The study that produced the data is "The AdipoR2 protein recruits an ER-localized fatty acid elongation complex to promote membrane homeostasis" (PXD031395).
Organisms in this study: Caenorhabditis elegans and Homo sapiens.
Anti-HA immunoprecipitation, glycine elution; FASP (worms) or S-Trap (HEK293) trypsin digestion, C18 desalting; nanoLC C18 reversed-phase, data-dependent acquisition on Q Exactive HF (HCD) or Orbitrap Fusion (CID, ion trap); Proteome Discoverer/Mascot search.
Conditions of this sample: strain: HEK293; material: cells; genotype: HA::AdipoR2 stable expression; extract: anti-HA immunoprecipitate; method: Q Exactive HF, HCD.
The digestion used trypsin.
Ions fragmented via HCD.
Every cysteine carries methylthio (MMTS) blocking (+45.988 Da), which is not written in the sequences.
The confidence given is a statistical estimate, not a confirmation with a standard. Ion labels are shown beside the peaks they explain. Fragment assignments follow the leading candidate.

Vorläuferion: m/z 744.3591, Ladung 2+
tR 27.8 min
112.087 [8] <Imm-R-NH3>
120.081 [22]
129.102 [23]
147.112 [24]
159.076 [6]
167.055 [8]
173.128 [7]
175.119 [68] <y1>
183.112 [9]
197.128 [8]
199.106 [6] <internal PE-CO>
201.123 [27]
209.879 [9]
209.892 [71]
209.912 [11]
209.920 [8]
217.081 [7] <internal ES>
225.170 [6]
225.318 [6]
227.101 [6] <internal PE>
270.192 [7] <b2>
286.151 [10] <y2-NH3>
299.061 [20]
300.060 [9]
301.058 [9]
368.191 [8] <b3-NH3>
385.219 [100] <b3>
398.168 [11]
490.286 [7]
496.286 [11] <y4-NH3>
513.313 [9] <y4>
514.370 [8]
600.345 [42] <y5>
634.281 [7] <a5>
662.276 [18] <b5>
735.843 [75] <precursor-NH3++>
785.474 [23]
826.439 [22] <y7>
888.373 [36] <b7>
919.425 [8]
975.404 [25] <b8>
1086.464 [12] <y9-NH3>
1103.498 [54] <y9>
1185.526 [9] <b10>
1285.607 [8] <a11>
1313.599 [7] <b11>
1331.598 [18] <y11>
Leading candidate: RLDQCPESPLQR (prob. 99%)
Modified residues: only the fixed ones
Elemental formula: C60H102N20O20S2
Monoisotopic mass: 1486.7021 Da
Matched intensity: 63%
Protein match: Keratinocyte proline-rich protein (KPRP, Q5T749)
Protein's organism: Homo sapiens